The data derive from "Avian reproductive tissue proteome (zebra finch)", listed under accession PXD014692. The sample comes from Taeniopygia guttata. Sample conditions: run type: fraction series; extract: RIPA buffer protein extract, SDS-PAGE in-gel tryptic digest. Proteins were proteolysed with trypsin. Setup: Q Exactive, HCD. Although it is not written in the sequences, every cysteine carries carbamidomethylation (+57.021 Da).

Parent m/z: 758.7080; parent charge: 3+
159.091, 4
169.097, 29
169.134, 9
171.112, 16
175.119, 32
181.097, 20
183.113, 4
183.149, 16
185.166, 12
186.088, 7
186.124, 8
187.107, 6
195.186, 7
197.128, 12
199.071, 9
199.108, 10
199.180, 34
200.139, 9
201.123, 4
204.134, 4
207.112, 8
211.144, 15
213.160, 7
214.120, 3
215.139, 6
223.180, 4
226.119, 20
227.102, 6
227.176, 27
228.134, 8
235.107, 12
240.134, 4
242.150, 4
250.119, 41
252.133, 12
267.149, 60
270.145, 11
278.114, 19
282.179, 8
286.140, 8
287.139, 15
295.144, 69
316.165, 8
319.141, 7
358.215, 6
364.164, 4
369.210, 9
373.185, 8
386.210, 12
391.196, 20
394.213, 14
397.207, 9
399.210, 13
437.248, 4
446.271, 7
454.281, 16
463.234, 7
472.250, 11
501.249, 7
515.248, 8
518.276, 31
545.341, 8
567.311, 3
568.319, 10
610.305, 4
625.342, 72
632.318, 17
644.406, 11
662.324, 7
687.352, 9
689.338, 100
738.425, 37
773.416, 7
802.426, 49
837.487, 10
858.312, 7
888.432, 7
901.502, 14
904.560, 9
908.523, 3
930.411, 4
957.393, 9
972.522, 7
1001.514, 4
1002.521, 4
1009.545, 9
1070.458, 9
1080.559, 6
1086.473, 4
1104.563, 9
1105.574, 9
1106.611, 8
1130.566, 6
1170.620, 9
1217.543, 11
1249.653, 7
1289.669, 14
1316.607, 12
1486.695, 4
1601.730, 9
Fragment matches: 175.119 y1 | 252.133 int(PTA-H2O) | 267.149 a2 | 270.145 int(PTA) | 286.140 int(SPT) | 295.144 b2 | 319.141 int(FGN) | 391.196 int(VSFG) | 394.213 b3 | 454.281 y4-CH4SO | 463.234 b4-H2O | 501.249 y4-NH3 | 518.276 y4 | 568.319 y5-CH4SO | 610.305 b5-H2O | 625.342 y6-CH4SO | 632.318 y5 | 689.338 y6 | 738.425 y7-CH4SO | 802.426 y7 | 888.432 y17-H2O^2 | 901.502 y8 | 930.411 b8 | 972.522 y9 | 1086.473 b10-H2O | 1170.620 y11
Candidate: FFVSFGNMSSPTAVLGNPM(+15.99)VR (firm, 99%)
Observed mass: 2273.102 Da